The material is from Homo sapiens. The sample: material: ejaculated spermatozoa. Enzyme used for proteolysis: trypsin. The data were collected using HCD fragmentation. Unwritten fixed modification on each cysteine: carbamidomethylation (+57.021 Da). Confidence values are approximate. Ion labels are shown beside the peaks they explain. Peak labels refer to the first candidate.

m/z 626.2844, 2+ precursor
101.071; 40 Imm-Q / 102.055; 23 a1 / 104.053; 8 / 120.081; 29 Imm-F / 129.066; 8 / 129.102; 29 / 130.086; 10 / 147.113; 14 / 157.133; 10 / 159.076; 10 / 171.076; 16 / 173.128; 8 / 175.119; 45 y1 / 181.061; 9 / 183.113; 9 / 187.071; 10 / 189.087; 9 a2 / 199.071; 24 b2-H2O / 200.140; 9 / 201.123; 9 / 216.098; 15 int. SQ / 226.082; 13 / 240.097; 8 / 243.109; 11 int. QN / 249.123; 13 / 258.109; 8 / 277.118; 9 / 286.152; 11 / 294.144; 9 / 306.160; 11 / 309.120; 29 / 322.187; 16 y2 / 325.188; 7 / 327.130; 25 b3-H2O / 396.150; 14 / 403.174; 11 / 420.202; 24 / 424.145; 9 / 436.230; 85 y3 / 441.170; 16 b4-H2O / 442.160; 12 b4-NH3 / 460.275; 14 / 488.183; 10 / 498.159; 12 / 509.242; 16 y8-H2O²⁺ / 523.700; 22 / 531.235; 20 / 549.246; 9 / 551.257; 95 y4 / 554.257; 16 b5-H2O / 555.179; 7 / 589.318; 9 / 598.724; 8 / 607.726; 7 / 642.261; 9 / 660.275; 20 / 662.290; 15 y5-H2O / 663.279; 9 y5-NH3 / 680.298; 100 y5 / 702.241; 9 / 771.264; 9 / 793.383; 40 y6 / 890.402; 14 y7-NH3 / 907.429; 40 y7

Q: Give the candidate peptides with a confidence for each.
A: ESQNLEN(deam)NFR, 0.90; or ESQNLENN(deam)FR, 0.05
Positional isomers that this scan does not fully resolve.